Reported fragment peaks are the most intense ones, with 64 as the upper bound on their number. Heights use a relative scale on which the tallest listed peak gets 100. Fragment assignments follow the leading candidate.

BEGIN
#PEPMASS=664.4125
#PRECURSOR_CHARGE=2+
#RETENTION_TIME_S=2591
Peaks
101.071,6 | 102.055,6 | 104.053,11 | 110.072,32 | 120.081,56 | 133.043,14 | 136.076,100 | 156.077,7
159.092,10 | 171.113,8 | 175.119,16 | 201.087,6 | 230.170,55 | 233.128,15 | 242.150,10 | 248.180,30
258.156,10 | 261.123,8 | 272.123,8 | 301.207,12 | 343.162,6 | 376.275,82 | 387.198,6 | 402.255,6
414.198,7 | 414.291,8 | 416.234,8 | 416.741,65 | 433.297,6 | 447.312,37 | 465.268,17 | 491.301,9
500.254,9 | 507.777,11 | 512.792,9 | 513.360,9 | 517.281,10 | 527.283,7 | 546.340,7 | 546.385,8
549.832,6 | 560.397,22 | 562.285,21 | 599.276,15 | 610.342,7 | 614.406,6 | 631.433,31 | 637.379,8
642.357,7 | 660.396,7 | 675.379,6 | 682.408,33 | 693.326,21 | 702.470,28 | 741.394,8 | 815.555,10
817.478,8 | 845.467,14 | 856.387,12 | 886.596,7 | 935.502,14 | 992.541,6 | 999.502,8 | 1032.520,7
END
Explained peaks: 102.055 E immonium, 171.113 b2, 230.170 whole tag, 242.150 b3, 272.123 AAE internal, 343.162 AAAE internal, 376.275 y1, 447.312 y2, 560.397 y3, 614.406 y4-NH3, 631.433 y4, 702.470 y5, 815.555 y6, 886.596 y7
Proposed sequence: VAAAEALAALAK(tmt) (very high, 99%)
Calculated monoisotopic mass: 1326.8074 Da | Matched intensity: 30% | Bond coverage: 9 of 11 | Protein match: Malate dehydrogenase (DQK91_21620, A0A6P1ZBZ7) | Protein positions: 342-353 | Protein's organism: Oceanidesulfovibrio marinus | Order taken from the database: V1-A2, A4-E5

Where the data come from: The sample was taken from Oceanidesulfovibrio marinus. The sample: run type: fraction series; strain: CS1; material: cells. Digested with trypsin. Setup: Q Exactive Plus, HCD.